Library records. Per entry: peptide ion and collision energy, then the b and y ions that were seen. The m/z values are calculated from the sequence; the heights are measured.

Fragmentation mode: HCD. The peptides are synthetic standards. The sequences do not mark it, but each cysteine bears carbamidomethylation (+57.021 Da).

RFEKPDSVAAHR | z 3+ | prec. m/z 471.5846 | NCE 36
175.119=0.92 "y1+" | 304.177=0.11 "b2+" |
312.178=0.12 "y2+" | 329.687=0.04 "b5++" |
378.193=0.06 "y7++" | 383.215=0.34 "y3+" |
387.201=0.13 "b6++" | 430.717=0.05 "b7++" |
433.219=0.80 "b3+" | 454.252=1.00 "y4+" |
553.320=0.28 "y5+" | 561.314=0.40 "b4+" |
640.353=0.53 "y6+" | 755.379=0.32 "y7+" |
773.394=0.13 "b6+" | 852.432=0.16 "y8+"

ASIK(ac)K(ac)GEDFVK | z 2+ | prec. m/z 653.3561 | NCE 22
147.113=0.26 "y1+" | 159.076=0.04 "b2+" |
246.181=0.11 "y2+" | 272.160=0.03 "b3+" |
393.250=0.09 "y3+" | 442.266=0.32 "b4+" |
508.277=0.12 "y4+" | 517.779=0.61 "y8++" |
574.322=0.99 "y9++" | 612.372=0.37 "b5+" |
617.838=0.20 "y10++" | 637.319=0.08 "y5+" |
669.393=0.04 "b6+" | 694.341=1.00 "y6+" |
798.436=0.06 "b7+" | 864.446=0.83 "y7+" |
913.463=0.08 "b8+" | 1034.552=0.51 "y8+" |
1060.531=0.09 "b9+" | 1147.636=0.08 "y9+" |
1159.599=0.21 "b10+"

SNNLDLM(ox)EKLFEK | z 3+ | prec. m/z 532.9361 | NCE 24
147.113=0.08 "y1+" | 202.082=0.36 "b2+" |
276.155=0.02 "y2+" | 316.125=0.05 "b3+" |
423.224=0.04 "y3+" | 429.209=0.03 "b4+" |
470.744=0.07 "y7++" | 527.286=0.17 "y8++" |
536.308=0.03 "y4+" | 544.236=0.02 "b5+" |
584.800=0.56 "y9++" | 641.342=0.41 "y10++" |
664.403=0.02 "y5+" | 698.363=1.00 "y11++" |
755.385=0.09 "y12++" | 793.445=0.03 "y6+" |
940.481=0.02 "y7+" | 1168.592=0.02 "y9+"

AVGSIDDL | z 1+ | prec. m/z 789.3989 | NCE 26
171.113=0.08 "b2+" | 228.134=0.14 "b3+" |
315.166=0.46 "b4+" | 362.156=0.17 "y3+" |
428.250=0.70 "b5+" | 475.240=0.26 "y4+" |
543.277=0.69 "b6+" | 562.272=0.17 "y5+" |
619.293=1.00 "y6+" | 658.304=0.90 "b7+" |
718.362=0.11 "y7+"